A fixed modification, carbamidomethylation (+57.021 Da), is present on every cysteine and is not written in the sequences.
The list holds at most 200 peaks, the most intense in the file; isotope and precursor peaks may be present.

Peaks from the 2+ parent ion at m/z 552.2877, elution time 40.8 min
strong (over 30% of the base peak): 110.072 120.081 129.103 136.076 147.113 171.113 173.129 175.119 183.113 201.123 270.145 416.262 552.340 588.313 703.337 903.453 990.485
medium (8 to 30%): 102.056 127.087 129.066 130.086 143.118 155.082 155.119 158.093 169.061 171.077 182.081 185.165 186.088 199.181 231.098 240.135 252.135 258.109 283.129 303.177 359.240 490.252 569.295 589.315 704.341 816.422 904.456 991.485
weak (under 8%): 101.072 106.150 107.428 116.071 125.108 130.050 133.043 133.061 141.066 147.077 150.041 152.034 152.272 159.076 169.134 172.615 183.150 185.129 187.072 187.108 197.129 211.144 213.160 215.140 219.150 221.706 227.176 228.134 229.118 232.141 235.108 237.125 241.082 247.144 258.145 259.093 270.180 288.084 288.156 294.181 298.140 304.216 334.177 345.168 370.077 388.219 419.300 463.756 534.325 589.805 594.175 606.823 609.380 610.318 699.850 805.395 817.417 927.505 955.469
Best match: LSSLDGDLAGR
Confidence in the match: very high, 99%
Other possibilities: nothing close
Modifications: none
Error: -0.9 ppm
Matched intensity: 43%
Backbone bonds with an ion: 9 of 10
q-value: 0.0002
From protein: Creatine kinase B-type (CKB, P12277)
Neutral mass: 1102.561 Da
Stretches of unproven order: G6-D7
What each peak is: 101.07 (int. AG-CO), 129.07 (int. AG), 158.09 (y1-NH3+), 173.13 (a2+), 175.12 (y1+), 183.11 (b2-H2O+), 185.13 (int. LA), 201.12 (b2+), 229.12 (int. LD), 232.14 (y2+), 270.15 (b3-H2O+), 288.08 (int. DGD), 288.16 (b3+), 303.18 (y3+), 416.26 (y4+), 588.31 (y6+), 589.32 (y6+ 13C), 703.34 (y7+), 704.34 (y7+ 13C), 816.42 (y8+), 903.45 (y9+), 904.46 (y9+ 13C), 990.49 (y10+), 991.49 (y10+ 13C)

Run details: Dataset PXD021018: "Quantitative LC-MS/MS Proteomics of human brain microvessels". Origin (species): Homo sapiens. Sample conditions: material: brain microvessels; extract: tryptic peptides (FASP). The proteins had been digested by trypsin. Fragmentation was carried out by HCD, with Q Exactive HF as the instrument.